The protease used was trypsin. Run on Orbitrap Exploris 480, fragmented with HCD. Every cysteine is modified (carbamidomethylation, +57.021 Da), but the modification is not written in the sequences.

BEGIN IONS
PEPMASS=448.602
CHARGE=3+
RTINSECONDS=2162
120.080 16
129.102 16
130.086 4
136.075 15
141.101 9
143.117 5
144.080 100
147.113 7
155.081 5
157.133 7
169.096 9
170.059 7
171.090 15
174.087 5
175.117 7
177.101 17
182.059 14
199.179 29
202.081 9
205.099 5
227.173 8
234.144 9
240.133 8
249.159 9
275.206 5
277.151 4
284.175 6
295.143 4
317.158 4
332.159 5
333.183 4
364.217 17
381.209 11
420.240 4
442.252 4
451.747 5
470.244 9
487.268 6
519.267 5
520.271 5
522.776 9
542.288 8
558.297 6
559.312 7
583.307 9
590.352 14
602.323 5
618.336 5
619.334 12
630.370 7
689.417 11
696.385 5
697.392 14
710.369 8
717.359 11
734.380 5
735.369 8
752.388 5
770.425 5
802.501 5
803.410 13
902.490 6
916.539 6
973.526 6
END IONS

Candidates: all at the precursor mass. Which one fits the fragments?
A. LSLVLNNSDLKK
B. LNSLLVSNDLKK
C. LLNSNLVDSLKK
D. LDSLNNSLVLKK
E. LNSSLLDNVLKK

C fits best.

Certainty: confident, 99%
Fragment assignments: 147.113 y1+ +K, 275.206 y2+ +K, 590.352 y5+ +DSL, 689.417 y6+ +V, 802.501 y7+ +L, 916.539 y8+ +N, 559.312 y10++ +NS, 227.173 b2+ +LL, 542.288 b5+ +NSN, 129.102 y1-H2O+, 130.086 y1-NH3+, 199.179 a2+